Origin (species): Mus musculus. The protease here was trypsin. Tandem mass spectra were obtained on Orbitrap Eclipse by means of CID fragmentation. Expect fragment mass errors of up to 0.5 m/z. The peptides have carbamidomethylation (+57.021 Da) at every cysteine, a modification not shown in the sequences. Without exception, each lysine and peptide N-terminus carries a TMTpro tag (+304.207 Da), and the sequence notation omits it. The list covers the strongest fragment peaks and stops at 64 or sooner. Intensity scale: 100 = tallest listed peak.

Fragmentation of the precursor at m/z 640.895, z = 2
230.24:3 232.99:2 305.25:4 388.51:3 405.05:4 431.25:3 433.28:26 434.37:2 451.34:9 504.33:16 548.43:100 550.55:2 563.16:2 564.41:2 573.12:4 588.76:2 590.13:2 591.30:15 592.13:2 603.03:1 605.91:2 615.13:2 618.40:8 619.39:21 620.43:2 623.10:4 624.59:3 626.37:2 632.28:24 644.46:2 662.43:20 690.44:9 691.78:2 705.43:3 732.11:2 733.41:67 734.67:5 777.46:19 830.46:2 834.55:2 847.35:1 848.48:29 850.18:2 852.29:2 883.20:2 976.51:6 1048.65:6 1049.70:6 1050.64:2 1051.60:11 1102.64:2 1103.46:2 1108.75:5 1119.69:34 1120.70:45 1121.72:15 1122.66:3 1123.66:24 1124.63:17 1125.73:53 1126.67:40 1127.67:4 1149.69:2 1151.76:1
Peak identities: 433.28 (y1-H2O), 451.34 (y1), 548.43 (y2), 619.39 (y3), 620.43 (y3 isotope), 644.46 (b4-H2O), 662.43 (b4), 705.43 (a5), 733.41 (b5), 830.46 (b6)
Putative IDs:
* AAQSAPK | moderate, 75%